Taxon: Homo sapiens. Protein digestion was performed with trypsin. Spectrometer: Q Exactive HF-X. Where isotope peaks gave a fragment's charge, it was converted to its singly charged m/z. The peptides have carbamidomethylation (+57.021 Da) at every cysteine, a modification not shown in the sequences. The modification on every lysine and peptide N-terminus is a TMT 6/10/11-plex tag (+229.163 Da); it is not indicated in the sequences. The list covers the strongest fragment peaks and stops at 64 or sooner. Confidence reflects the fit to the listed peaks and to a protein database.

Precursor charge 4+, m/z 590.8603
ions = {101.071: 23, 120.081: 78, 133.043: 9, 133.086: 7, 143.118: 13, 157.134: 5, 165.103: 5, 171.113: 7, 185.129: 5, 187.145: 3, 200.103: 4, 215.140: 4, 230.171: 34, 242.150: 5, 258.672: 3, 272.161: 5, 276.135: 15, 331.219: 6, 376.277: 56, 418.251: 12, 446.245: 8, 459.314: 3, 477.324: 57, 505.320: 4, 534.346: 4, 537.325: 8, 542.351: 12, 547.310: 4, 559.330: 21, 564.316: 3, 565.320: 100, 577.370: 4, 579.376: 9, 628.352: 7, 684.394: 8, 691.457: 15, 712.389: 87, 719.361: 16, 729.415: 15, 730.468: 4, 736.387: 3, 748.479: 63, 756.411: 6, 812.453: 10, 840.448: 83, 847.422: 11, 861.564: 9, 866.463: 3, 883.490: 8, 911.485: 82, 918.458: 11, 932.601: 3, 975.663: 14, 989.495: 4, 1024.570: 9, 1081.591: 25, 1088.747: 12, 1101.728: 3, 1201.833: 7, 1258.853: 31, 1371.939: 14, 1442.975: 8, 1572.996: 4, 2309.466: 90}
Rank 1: ESLCQAALGLILKEK
Posterior probability: 0.99
Other contenders: none close
Calculated mass: 2359.4117 Da | Mass error: +0.2 ppm | Bond coverage: 12 of 14 | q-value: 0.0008 | Taxon: Homo sapiens | Measured neutral mass: 2359.412 Da | Order taken from the database: E1-S2, L12-K13
Labelled peaks: Imm-Q (101.071), Imm-C(cam) (133.043), cleaved tag (230.171), a1 (331.219), y1 (376.277), a2 (418.251), b2 (446.245), y2 (505.320), b3 (559.330), b4 (719.361), b5 (847.422), b6 (918.458), y4 (975.663), b7 (989.495), y5 (1088.747), y6 (1201.833), y7 (1258.853), y8 (1371.939), y9 (1442.975)